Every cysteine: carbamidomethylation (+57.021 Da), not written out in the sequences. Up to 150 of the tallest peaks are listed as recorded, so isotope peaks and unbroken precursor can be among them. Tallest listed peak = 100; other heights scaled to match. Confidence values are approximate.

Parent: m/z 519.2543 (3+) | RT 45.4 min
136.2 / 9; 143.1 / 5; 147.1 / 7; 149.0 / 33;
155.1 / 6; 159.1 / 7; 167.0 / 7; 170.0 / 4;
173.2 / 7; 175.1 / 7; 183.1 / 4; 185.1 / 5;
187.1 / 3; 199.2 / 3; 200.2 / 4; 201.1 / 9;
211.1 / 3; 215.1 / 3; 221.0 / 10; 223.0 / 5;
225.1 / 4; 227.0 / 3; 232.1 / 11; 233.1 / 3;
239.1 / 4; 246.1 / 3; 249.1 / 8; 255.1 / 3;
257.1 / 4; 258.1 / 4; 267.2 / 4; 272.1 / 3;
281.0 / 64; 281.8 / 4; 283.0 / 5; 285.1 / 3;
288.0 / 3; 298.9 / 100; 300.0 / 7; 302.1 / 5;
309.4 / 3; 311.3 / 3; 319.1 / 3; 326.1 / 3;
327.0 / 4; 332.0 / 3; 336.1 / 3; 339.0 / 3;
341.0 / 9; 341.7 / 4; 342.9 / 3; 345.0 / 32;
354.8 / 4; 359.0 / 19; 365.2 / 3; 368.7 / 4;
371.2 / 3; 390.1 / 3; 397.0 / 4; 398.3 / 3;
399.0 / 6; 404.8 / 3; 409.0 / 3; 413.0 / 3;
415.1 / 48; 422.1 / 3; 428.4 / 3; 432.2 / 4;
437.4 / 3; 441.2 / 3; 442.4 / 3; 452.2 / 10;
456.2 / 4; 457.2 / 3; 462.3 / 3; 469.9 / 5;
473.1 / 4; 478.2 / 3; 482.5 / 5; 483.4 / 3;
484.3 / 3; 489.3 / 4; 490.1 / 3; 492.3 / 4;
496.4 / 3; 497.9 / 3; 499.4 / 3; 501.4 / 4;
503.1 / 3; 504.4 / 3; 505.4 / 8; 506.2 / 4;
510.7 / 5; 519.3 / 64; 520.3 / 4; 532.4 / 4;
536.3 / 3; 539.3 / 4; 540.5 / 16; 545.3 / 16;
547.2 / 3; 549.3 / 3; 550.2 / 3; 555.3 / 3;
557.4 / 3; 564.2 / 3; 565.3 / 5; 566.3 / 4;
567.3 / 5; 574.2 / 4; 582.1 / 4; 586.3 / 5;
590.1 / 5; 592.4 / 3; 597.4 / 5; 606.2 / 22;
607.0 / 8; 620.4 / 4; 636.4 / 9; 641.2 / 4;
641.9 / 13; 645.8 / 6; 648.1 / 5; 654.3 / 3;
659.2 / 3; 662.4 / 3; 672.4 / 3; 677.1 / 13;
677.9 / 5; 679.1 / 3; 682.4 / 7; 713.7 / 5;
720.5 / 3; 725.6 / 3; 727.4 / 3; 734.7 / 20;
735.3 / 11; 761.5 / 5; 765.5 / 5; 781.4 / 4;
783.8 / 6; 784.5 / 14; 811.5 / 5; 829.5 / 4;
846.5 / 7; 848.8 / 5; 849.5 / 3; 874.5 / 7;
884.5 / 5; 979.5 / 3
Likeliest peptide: VR(+10)PGFCFHLCSR(+10)
Match confidence: 98%
Modified residues: a heavy SILAC label on R2 and a heavy SILAC label on R12
Calculated monoisotopic mass: 1554.7451 Da
Mass error: -2.6 ppm
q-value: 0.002
Protein: ATP-dependent RNA helicase A (DHX9, Q08211)
Neutral mass: 1554.741 Da
Order not shown by the fragments: V1-F5, S11-R12
What each peak is: 272.1 y2; 432.2 y3; 545.3 y4; 682.4 y5; 415.1 y6^2; 567.3 b5; 727.4 b6

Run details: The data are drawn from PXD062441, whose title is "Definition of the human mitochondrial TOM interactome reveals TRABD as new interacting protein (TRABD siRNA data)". Sampled organism(s): Homo sapiens. Experimental condition: strain: HEK293 Flp-In T-REx; material: whole cell lysate; medium: SILAC DMEM high glucose with 10% dialyzed FBS; time: 72 h after siRNA transfection; silac mix: TRABD siRNA versus non-targeting siRNA. Digest: trypsin. Instrument used: Orbitrap Ascend. Fragmentation used: HCD. Expect fragment mass errors of up to 0.5 m/z.